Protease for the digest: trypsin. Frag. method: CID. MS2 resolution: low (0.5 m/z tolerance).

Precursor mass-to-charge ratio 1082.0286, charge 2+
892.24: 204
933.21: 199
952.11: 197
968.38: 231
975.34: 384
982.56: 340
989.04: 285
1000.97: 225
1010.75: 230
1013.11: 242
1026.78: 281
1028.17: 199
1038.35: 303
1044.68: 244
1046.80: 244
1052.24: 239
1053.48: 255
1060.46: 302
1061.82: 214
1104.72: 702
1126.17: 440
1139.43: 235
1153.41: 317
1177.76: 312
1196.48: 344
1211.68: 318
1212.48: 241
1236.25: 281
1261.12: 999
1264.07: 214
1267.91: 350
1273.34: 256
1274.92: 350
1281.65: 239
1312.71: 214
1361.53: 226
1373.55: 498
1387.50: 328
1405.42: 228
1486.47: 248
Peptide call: LVYMGLLGYCTGLMDNMLR
Estimated probability: 50%
Fragment matches: y_7 892.24; y_10 1153.41; b_11-H2O 1196.48; y_12 1373.55; y_13 1486.47